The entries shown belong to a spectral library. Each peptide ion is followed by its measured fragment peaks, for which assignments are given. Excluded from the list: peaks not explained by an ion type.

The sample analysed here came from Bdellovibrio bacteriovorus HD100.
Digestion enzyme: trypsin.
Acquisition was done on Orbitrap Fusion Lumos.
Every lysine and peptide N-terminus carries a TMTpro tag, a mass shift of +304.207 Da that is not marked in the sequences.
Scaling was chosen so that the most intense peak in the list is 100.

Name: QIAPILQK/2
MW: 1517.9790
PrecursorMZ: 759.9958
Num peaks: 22
305.214 21 whole tag
324.227 7 internal-PIL
405.278 14 a1
433.272 82 b1
451.319 42 y1
452.284 5 internal-PILQ
518.362 21 a2
546.356 61 b2
562.348 7 y2-NH3
579.377 29 y2
589.398 7 a3
617.393 98 b3
692.461 43 y3
750.986 5 parent-H2O++
751.483 6 parent-NH3++
799.534 6 a5
827.529 30 b5
902.597 100 y5
940.612 21 b6
973.631 36 y6
1068.672 10 b7
1086.715 13 y7
Chance of being right: 98%

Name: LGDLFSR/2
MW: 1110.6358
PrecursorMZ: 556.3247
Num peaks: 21
120.080 26 F immonium
245.124 14 y2-NH3
262.151 3 y2
286.140 2 internal-GDL
305.214 12 whole tag
390.303 9 a1
392.192 8 y3-NH3
409.219 5 y3
418.298 27 b1
475.321 3 b2
522.302 100 y4
547.319 8 parent-H2O++
562.350 7 a3
590.345 64 b3
637.328 2 y5
675.435 4 a4
677.324 3 y6-NH3
694.348 12 y6
703.430 34 b4
822.500 4 a5
850.495 11 b5
Chance of being right: 99%

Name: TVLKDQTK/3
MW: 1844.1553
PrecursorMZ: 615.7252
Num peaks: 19
305.214 71 whole tag
406.261 67 b1
451.320 68 y1
477.333 13 a2
505.329 57 b2
525.862 18 b4++
552.366 47 y2
583.375 97 b5++
590.419 13 a3
610.054 26 parent-NH3+++
618.415 52 b3
663.396 45 y3-NH3
680.426 100 y3
697.926 25 b7++
720.458 28 y7++
720.958 29 y7++ M+1
795.453 68 y4
1165.744 21 b5
1227.760 8 y5
Chance of being right: 99%

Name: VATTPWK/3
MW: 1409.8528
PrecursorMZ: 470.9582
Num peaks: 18
256.144 17 internal-PW-CO
284.139 9 internal-PW
305.214 12 whole tag
310.689 9 y2-NH3++
367.729 33 y3++
376.287 13 a1
404.282 51 b1
447.325 2 a2
451.319 100 y1
475.319 43 b2
548.372 4 a3
558.356 42 b3-H2O
576.367 40 b3
637.398 82 y2
649.420 7 a4
659.404 20 b4-H2O
677.414 23 b4
734.451 28 y3
Chance of being right: 98%

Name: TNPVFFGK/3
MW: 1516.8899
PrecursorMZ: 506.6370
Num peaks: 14
120.081 18 F immonium
305.215 4 whole tag
406.262 5 b1
451.319 9 y1
492.308 3 a2
502.293 3 b2-H2O
508.340 33 y2
520.304 100 b2
617.357 2 b3
655.408 18 y3
688.430 5 a4
716.425 11 b4
802.474 15 y4
863.494 3 b5
Chance of being right: 99%

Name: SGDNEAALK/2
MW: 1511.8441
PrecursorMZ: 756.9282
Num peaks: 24
305.214 25 whole tag
364.249 5 a1
392.245 26 b1
449.268 6 b2
451.319 100 y1
564.294 54 b3
564.402 51 y2
635.440 41 y3
678.337 23 b4
706.476 44 y4
747.923 19 parent-H2O++
748.415 27 parent-NH3++
779.383 11 a5
807.380 50 b5
835.520 13 y5
850.426 8 a6
878.416 68 b6
921.460 7 a7
949.453 79 b7
949.566 39 y6
1034.544 9 a8
1044.529 5 b8-H2O
1062.536 63 b8
1121.611 19 y8
Chance of being right: 99%